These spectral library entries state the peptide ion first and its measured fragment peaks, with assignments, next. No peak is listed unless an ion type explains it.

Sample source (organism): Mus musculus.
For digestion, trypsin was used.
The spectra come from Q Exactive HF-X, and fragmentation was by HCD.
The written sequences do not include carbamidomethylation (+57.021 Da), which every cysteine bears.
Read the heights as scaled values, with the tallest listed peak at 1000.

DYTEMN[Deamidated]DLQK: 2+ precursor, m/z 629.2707
101.07[307] "immonium Q"
102.06[84] "immonium E"
129.10[1000] "y1-H2O"
130.09[134] "y1-NH3"
136.08[283] "immonium Y"
147.11[271] "y1"
251.10[779] "a2"
258.15[93] "y2-NH3"
279.10[159] "b2"
362.14[97] "b3-H2O"
486.26[89] "y4-NH3"
503.28[88] "y4"
618.31[207] "y5"
749.35[285] "y6"
878.39[121] "y7"
979.44[215] "y8"
P(correct): 95%

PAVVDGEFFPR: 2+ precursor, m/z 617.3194
102.06[105] "immonium E"
120.08[781] "immonium F"
141.10[429] "a2"
169.10[1000] "b2"
175.12[291] "y1"
268.17[548] "b3"
272.17[134] "y2"
566.31[120] "y4"
752.37[343] "y6"
867.40[519] "y7"
966.47[564] "y8"
1065.54[326] "y9"
1136.57[162] "y10"
P(correct): 99%